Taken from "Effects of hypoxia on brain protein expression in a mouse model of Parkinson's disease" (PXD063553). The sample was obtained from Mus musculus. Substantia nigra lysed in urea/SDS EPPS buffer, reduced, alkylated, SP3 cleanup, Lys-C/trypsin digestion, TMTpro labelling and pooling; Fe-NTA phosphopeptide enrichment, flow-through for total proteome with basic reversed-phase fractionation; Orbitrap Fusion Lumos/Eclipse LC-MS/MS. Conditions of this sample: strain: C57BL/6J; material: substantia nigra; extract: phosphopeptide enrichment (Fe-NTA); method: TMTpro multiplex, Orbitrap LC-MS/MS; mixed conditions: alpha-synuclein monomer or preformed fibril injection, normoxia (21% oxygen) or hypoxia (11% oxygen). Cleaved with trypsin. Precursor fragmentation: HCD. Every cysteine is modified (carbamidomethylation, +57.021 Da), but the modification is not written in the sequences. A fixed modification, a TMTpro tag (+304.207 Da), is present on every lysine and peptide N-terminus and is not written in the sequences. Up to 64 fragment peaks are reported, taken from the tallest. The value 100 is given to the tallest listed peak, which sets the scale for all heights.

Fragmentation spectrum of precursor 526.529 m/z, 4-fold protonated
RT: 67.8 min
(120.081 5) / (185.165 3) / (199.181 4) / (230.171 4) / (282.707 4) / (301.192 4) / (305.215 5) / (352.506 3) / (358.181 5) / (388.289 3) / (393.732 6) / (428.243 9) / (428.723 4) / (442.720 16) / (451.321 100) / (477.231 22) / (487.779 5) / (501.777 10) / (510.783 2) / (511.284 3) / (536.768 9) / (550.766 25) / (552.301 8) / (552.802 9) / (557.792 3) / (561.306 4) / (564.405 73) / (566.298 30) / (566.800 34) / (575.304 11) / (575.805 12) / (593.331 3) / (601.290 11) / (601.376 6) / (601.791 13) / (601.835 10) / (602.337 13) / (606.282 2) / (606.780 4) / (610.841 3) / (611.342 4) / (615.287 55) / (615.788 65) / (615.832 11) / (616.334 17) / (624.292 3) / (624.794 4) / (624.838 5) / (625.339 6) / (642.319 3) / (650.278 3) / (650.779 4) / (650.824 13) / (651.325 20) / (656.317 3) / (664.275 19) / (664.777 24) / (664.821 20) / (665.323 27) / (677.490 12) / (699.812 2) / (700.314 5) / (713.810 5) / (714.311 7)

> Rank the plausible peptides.
* RAS(+79.97)GQS(+79.97)FEVILK [0.99]

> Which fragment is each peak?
{"immonium F": 120.081, "y2^2": 282.707, "b3-98^2": 301.192, "cleaved tag": 305.215, "b5-98^2": 393.732, "b5^2": 442.720, "y1": 451.321, "b6-98^2": 477.231, "b7-98^2": 550.766, "y2": 564.405, "b3-98": 601.376, "b8-98^2": 615.287, "b8-98^2+i": 615.788, "b8^2": 664.275, "b8^2+i": 664.777, "b9-98^2": 664.821, "b9-98^2+i": 665.323, "y3": 677.490, "b9^2": 713.810, "b9^2+i": 714.311}

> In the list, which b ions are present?
b5, b8 and b9.

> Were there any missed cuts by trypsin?
1 missed: after R1.

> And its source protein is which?
Stathmin-3 (Stmn3, O70166), residues 48 to 59.